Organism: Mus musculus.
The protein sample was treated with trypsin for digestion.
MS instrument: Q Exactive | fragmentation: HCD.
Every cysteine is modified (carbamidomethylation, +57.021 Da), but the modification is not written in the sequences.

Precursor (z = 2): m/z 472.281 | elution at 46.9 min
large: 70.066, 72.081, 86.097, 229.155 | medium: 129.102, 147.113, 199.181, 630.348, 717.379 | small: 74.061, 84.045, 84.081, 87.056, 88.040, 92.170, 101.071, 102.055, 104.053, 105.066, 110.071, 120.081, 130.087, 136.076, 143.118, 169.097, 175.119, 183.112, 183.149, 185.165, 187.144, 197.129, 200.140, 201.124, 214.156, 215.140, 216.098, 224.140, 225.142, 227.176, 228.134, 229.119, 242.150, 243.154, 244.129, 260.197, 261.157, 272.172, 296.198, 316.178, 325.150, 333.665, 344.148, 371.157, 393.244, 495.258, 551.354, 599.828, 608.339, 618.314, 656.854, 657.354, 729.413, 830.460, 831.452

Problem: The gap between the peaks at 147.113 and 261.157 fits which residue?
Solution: The two peaks differ by 114.044; this matches asparagine (N), residue mass 114.043.

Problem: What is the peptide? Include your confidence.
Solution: LLVEDLNK
Posterior probability: 0.99

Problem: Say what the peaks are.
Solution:
147.113: y1 +K
261.157: y2 +N
618.314: y5 +EDL
717.379: y6 +V
830.460: y7 +L
227.176: b2 +LL
129.102: y1-H2O
130.087: y1-NH3
244.129: y2-NH3
199.181: a2
200.140: int(LN-CO)
201.124: int(VE-CO)
228.134: int(LN)
229.119: int(VE)
344.148: int(VED)
72.081: imm(V)
84.045: imm(E-H2O)
84.081: imm(K-NH3)
86.097: imm(L/I)
87.056: imm(N)
88.040: imm(D)
102.055: imm(E)

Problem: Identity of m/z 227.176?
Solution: m/z: 227.176 | Ion: b2 | Description: the first 2 residues (LL), charge 1+